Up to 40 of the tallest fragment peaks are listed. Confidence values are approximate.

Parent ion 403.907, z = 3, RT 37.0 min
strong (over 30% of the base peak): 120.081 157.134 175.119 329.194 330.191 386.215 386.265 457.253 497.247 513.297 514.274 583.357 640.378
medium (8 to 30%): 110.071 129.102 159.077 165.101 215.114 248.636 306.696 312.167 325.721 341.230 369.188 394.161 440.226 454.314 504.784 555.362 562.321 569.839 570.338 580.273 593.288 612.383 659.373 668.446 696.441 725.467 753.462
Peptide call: AIRLE[Carbamidomethyl]LQGPR
Confidence in the match: 45%
Alternatives: something else 55%
Identified fragments: 157.13 is a2, 165.10 is y3^2, 175.12 is y1, 312.17 is y3-NH3, 329.19 is y3, 341.23 is b3, 440.23 is y4-NH3, 454.31 is b4, 457.25 is y4, 504.78 is y8-NH3^2, 513.30 is y8^2, 569.84 is y9^2, 570.34 is y5, 612.38 is a5, 640.38 is b5, 725.47 is a6, 753.46 is b6

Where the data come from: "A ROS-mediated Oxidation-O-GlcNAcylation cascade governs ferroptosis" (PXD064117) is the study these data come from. The biological material was derived from Homo sapiens. Sample conditions: material: immunoprecipitated FOXK2 protein; extract: FOXK2 immunoprecipitation, S-Trap digest. Enzyme used for proteolysis: trypsin. Instrument = Orbitrap Fusion Lumos; fragmentation = HCD.